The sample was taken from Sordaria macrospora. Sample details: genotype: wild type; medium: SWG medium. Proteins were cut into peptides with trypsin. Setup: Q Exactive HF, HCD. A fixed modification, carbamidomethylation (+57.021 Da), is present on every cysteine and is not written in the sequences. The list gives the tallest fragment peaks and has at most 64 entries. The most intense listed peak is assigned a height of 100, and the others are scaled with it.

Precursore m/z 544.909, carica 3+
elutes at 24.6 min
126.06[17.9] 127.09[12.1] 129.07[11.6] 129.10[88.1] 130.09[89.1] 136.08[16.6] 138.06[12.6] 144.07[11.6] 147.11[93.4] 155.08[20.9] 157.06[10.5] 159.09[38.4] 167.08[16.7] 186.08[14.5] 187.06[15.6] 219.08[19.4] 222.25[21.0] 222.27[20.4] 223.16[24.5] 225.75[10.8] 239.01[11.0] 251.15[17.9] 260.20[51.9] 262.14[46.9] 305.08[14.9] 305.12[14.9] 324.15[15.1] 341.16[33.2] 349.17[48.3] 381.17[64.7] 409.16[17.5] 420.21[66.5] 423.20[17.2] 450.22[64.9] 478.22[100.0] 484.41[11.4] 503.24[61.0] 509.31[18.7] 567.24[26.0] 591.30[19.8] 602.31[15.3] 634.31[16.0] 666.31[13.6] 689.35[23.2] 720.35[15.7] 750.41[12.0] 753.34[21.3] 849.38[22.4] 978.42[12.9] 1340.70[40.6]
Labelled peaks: 147.11 = y1 +K; 262.14 = y2 +D; 349.17 = y3 +S; 420.21 = y4 +A; 567.24 = y5 +M[Oxidation]; 666.31 = y6 +V; 753.34 = y7 +S; 155.08 = b2 +PG; 341.16 = b3 +W; 478.22 = b4 +H; 591.30 = b5 +I; 720.35 = b6 +E; 129.10 = y1-H2O; 130.09 = y1-NH3; 503.24 = y5-CH4SO; 602.31 = y6-CH4SO; 689.35 = y7-CH4SO; 849.38 = y8-CH4SO; 978.42 = y9-CH4SO; 127.09 = a2; 450.22 = a4; 219.08 = int M[Oxidation]A; 223.16 = int HI-CO; 251.15 = int HI; 324.15 = int WH; 381.17 = int GWH; 159.09 = imm. W
Hits:
  PGWHIECSVM[Oxidation]ASDK, 99%
Mods: oxidation on M10
Chemical formula: C69H105N19O23S2
Monoisotopic mass: 1631.7072 Da
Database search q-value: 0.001
Taxon: Sordaria macrospora
Precursor neutral mass: 1631.705 Da
Residues whose order the peaks leave open: P1-G2